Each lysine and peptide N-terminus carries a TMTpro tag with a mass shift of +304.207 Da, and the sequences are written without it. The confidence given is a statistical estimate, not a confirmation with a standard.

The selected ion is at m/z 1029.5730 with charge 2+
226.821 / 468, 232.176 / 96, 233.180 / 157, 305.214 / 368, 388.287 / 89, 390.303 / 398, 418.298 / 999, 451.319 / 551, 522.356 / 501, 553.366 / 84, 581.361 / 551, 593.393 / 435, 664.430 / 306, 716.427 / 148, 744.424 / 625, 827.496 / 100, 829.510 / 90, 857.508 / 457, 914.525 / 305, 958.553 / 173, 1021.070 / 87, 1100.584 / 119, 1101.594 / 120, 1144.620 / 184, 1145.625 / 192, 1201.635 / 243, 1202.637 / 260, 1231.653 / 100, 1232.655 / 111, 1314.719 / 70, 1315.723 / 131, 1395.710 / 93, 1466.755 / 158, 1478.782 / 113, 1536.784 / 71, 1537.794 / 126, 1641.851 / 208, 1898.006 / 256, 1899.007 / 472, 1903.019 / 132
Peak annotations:
intact tag 305.214
a1 390.303
b1 418.298
y1 451.319
y2 522.356
a2 553.366
b2 581.361
y3 593.393
y4 664.430
a3 716.427
b3 744.424
y5 827.496
a4 829.510
b4 857.508
y6 914.525
b5 958.553
y8 1100.584
y8 isotope 1101.594
b7 1144.620
b7 isotope 1145.625
y9 1201.635
y9 isotope 1202.637
b8 1231.653
b8 isotope 1232.655
y10 1314.719
b11 1536.784
b11 isotope 1537.794
First choice: IYYITADSYAAAK
Confidence: 99%
PTMs: only the fixed ones
Calculated mass: 2057.1330 Da
Error: -0.8 ppm
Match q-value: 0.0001
Measured neutral mass: 2057.131 Da

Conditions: Proteins were cut into peptides with trypsin. MS instrument: Orbitrap Fusion Lumos.